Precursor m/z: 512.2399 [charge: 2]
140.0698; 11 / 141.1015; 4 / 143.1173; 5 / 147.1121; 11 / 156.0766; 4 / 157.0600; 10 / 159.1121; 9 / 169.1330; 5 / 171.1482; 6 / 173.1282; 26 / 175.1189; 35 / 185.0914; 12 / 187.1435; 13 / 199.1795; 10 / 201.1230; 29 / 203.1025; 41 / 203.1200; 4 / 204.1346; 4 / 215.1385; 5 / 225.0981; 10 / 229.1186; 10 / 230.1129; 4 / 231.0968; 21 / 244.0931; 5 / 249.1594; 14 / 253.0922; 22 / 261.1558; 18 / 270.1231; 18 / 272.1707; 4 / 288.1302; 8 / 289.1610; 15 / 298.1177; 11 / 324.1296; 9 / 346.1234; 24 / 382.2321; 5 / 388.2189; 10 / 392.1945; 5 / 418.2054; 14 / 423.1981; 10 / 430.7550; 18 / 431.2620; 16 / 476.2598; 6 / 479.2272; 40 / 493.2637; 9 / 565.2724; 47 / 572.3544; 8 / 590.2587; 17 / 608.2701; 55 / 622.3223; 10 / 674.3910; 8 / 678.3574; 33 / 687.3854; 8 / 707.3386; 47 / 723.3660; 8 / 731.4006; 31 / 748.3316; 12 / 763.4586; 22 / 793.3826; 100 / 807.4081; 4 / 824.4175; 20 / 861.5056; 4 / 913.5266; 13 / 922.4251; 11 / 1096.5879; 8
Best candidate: TEDLFENR
Reliability: 0.99
Next best: -
Modified residues: none
Theoretical neutral mass: 1022.4669 Da
Error: -1.6 ppm
Matched intensity: 33%
From protein: La-related protein 4B (LARP4B, Q92615)
Observed mass: 1022.465 Da
Ion assignments:
| m/z | ion |
|---|---|
| 175.1189 | y1 |
| 289.1610 | y2 |
| 418.2054 | y3 |
| 565.2724 | y4 |
| 678.3574 | y5 |
| 793.3826 | y6 |
| 922.4251 | y7 |
| 231.0968 | b2 |
| 346.1234 | b3 |
| 203.1025 | a2 |

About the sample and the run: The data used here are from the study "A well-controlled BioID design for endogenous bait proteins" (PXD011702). organism=Homo sapiens. Conditions of this sample: strain: HCT116; material: cells; treatment: doxorubicin and biotin; dose: doxorubicin 1 µM; biotin 50 µM; time: 24 h; medium: McCoy's 5A with dialyzed FBS; extract: streptavidin enrichment of biotinylated proteins. Enzyme: trypsin. Instrument for these spectra: Q Exactive. Processing: isotope clusters collapsed and converted to charge 1; other peaks left as measured.